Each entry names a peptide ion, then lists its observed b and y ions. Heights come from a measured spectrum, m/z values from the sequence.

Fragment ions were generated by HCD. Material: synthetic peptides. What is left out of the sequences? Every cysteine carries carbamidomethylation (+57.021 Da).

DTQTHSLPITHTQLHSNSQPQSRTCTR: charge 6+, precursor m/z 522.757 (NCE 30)
175.1190	6.6 "y1+"
217.0819	13.3 "b2+"
269.1261	1.7 "y4++"
335.8347	9.7 "y8+++"
390.6927	10.9 "y6++"
436.1973	2.8 "y3+"
454.7220	6.8 "y7++"
503.2484	100.0 "y8++"
520.2428	12.3 "y13+++"
567.2776	11.7 "y9++"
610.7936	17.0 "y10++"
616.3069	3.7 "b11++"
634.3063	24.6 "y16+++"
666.9924	3.3 "b18+++"
667.8151	18.7 "y11++"
679.9926	24.3 "y17+++"
711.3311	34.1 "y12++"
713.6751	21.5 "y18+++"
751.3698	8.8 "y19+++"
779.8606	12.5 "y13++"
780.3781	9.6 "y6+"
783.7208	16.3 "y20+++"
784.7158	7.6 "b21+++"
836.4026	6.6 "y14++"
900.4319	11.0 "y15++"
950.9557	10.9 "y16++"

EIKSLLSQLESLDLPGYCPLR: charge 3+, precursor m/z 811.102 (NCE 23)
175.1190	2.0 "y1+"
243.1339	2.8 "b2+"
273.1469	0.5 "y4++"
288.2030	0.2 "y2+"
354.6785	0.3 "y5++"
385.2558	8.2 "y3+"
431.7156	65.6 "y7++"
450.2635	1.1 "b8++"
488.2577	9.0 "y8++"
506.8055	2.6 "b9++"
545.2864	9.1 "y4+"
545.7711	0.3 "y9++"
571.3268	6.9 "b10++"
602.3132	1.1 "y10++"
614.8428	5.5 "b11++"
645.8292	1.3 "y11++"
671.3848	3.9 "b12++"
684.4291	6.1 "b6+"
708.3497	2.9 "y5+"
710.3505	1.0 "y12++"
728.8983	38.0 "b13++"
765.3712	6.8 "y6+"
766.8925	0.8 "y13++"
771.4611	8.0 "b7+"
785.4404	17.3 "b14++"
830.9218	0.4 "y14++"
833.9667	1.1 "b15++"
862.4240	100.0 "y7+"
874.4378	1.0 "y15++"
899.5197	4.2 "b8+"
944.0091	0.9 "b17++"
975.5081	7.4 "y8+"
1012.6037	2.4 "b9+"
1024.0244	0.9 "b18++"
1090.5350	14.4 "y9+"
1095.0853	0.3 "y19++"
1141.6464	2.7 "b10+"
1203.6190	1.8 "y10+"
1228.6783	1.6 "b11+"
1290.6511	3.6 "y11+"
1341.7625	0.5 "b12+"
1419.6937	1.4 "y12+"
1456.7893	3.7 "b13+"
1569.8734	6.3 "b14+"

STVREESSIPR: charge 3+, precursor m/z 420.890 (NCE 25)
136.5895	1.3 "y2++"
175.1190	2.2 "y1+"
189.0870	10.7 "b2+"
193.1315	0.5 "y3++"
222.6319	0.5 "b4++"
236.6475	0.3 "y4++"
272.1717	24.4 "y2+"
280.1635	1.0 "y5++"
287.1532	0.7 "b5++"
351.6745	2.0 "b6++"
385.2558	6.0 "y3+"
395.1905	0.9 "b7++"
438.7065	0.3 "b8++"
444.2565	0.8 "b4+"
472.2878	12.9 "y4+"
487.2567	13.6 "y8++"
536.7909	100.0 "y9++"
559.3198	11.7 "y5+"
573.2991	2.0 "b5+"
587.3148	23.7 "y10++"
688.3624	1.2 "y6+"
702.3417	5.1 "b6+"
789.3737	2.3 "b7+"
817.4050	1.3 "y7+"
876.4058	6.1 "b8+"
989.4898	0.3 "b9+"

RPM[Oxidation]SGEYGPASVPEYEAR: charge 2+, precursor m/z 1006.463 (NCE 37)
175.1190	56.4 "y1+"
246.1561	100.0 "y2+"
254.1611	7.0 "b2+"
538.2620	50.4 "y4+"
674.2927	7.2 "b6+"
764.3574	35.9 "y6+"
863.4258	14.8 "y7+"
894.3774	13.4 "b8+"
950.4578	6.1 "y8+"
1118.5476	17.4 "y10+"
1175.5691	21.3 "y11+"
1248.5677	4.8 "b12+"
1338.6324	22.3 "y12+"

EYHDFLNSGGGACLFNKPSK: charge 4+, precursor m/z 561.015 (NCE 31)
147.1128	25.9 "y1+"
234.1448	15.7 "y2+"
331.1976	67.4 "y3+"
417.2476	5.4 "y7++"
430.1721	7.9 "b3+"
459.2926	11.6 "y4+"
497.2629	29.8 "y8++"
532.7815	11.2 "y9++"
545.1990	22.4 "b4+"
561.2922	100.0 "y10++"
573.3355	23.5 "y5+"
589.8030	30.8 "y11++"
618.3137	40.1 "y12++"
661.8297	23.4 "y13++"
692.2675	35.1 "b5+"
718.8512	6.7 "y14++"
720.4039	38.9 "y6+"
805.3515	20.1 "b6+"
833.4880	20.7 "y7+"
919.3945	3.6 "b7+"
993.5186	13.0 "y8+"

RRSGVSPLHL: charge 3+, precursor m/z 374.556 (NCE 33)
132.1019	6.1 "y1+"
157.1084	1.5 "b2++"
200.6244	1.6 "b3++"
229.1351	4.3 "b4++"
240.1525	0.9 "y4++"
269.1608	28.1 "y2+"
278.6693	6.1 "b5++"
322.1854	53.8 "b6++"
361.7134	35.9 "y7++"
370.7117	42.5 "b7++"
382.2449	1.7 "y3+"
427.2538	100.0 "b8++"
457.2630	1.2 "b4+"
479.2976	2.6 "y4+"
495.7832	3.8 "b9++"
556.3314	3.2 "b5+"
566.3297	2.6 "y5+"
643.3634	1.8 "b6+"
740.4162	6.5 "b7+"
853.5002	5.6 "b8+"

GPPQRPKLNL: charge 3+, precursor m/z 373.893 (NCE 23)
132.1019	5.1 "y1+"
155.0815	8.7 "b2+"
246.1448	1.4 "y2+"
268.6506	0.5 "b5++"
359.2289	0.6 "y3+"
370.7425	0.2 "y6++"
434.7718	1.3 "y7++"
437.7665	0.3 "b8++"
483.2982	100.0 "y8++"
494.7880	2.1 "b9++"
531.8246	1.2 "y9++"
584.3766	1.3 "y5+"
740.4777	0.8 "y6+"
868.5363	0.6 "y7+"